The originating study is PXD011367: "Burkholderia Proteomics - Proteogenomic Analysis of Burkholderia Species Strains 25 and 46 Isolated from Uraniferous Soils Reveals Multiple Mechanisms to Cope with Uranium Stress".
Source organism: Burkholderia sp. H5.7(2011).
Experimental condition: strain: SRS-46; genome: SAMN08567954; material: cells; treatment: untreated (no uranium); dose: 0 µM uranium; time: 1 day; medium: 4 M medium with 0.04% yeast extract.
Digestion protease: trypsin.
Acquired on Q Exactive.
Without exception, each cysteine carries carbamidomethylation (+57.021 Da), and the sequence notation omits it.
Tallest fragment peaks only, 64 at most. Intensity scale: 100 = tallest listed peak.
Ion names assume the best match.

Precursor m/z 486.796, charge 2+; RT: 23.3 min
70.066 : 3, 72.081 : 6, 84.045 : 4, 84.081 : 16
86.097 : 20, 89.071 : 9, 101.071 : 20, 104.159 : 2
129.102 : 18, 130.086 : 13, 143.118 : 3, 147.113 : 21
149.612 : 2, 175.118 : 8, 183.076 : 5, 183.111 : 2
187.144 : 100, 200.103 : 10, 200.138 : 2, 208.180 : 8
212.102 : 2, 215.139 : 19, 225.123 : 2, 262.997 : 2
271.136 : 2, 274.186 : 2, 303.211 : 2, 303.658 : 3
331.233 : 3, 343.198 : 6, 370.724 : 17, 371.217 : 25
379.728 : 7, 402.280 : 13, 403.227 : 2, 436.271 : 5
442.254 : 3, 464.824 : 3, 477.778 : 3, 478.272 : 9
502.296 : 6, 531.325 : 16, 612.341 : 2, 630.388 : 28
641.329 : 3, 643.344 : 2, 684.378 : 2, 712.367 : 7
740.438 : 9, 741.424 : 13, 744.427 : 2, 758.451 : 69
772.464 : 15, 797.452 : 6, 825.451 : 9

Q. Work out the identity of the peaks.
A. 187.14 is a2; 758.45 is y6; 630.39 is y5; 371.22 is y6-NH3++; 147.11 is y1; 86.10 is imm. L/I; 101.07 is imm. Q; 215.14 is b2; 129.10 is y1-H2O; 370.72 is y6-H2O++; 84.08 is imm. K-NH3; 531.33 is y4; 130.09 is y1-NH3; 741.42 is y6-NH3; 402.28 is y3; 740.44 is y6-H2O; 379.73 is y6++; 72.08 is imm. V; 343.20 is b3; 436.27 is y7++; 84.05 is imm. E-H2O; 303.21 is y2

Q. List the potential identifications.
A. TIQVEVRK - very strong, 99%

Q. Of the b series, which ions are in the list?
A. b2 and b3.

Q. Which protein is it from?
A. Translation initiation factor IF-2 (infB, A0A0J5XBC1, Burkholderia cepacia), residues 85 to 92; the same sequence is also encoded elsewhere (other genes: 1).

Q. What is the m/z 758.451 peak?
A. Peak m/z 758.451 -> y6: the last 6 residues (QVEVRK), charge 1+.

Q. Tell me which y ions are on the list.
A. y1, y2, y3, y4, y5, y6 and y7.